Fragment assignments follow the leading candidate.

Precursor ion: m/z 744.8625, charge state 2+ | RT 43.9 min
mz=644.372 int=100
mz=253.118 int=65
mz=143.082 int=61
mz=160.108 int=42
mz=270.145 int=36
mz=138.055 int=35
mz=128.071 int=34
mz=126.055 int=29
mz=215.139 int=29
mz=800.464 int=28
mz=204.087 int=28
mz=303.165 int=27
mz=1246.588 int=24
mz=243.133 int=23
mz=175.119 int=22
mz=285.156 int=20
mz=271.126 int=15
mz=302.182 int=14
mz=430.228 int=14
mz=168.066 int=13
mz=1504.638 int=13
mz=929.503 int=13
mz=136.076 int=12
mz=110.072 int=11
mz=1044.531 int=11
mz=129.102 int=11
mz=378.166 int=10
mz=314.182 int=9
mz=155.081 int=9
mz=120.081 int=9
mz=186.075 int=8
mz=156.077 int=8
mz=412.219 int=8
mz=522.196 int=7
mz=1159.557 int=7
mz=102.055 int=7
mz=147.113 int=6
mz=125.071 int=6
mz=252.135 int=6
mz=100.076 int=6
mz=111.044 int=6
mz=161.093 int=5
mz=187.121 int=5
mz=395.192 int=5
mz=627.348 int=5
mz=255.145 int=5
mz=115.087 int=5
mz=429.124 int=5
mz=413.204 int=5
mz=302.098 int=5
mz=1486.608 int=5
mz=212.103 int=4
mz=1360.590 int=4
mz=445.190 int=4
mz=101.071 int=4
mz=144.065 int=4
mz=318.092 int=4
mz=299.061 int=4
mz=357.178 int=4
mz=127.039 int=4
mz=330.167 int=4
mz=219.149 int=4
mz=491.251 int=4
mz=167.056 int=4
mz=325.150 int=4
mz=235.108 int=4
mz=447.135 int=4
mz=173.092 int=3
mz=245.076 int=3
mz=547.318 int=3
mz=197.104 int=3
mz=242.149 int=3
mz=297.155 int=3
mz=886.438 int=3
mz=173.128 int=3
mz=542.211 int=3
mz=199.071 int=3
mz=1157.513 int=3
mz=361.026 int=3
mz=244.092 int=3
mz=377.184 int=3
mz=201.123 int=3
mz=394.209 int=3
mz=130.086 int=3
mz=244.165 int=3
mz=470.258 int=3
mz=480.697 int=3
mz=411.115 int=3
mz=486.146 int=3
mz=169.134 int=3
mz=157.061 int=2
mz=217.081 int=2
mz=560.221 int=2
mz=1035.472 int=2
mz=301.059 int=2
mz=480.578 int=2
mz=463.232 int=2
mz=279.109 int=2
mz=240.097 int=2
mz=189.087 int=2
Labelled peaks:
- 102.055: imm(E)
- 175.119: y1
- 215.139: a2
- 243.133: b2
- 302.098: int(DEG)
- 318.092: int(SDD)
- 330.167: b3
- 357.178: int(PSTA)
- 445.190: b4
- 447.135: int(ESDD)
- 470.258: int(PSTAI)
- 542.211: b5-H2O
- 547.318: y5
- 560.221: b5
- 627.348: y6-NH3
- 644.372: y6
- 800.464: y8
- 929.503: y9
- 1044.531: y10
- 1159.557: y11
- 1246.588: y12
Likeliest peptide: LESDDEGVPSTAIR (confidence 0.99)
Modifications: none
Mass error: +0.1 ppm
Share of listed intensity explained: 29%
Backbone bonds with an ion: 8 of 13
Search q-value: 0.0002
From protein: Cyclin-dependent kinase 1 (Cdk1, P23572)
Protein positions: 37-50
Taxon: Drosophila melanogaster
Order not shown by the fragments: L1-E2, G7-V8, S10-I13

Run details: The sample was prepared from Drosophila melanogaster. Digestion protease: trypsin. MS2 spectra: HCD, acquired on Q Exactive.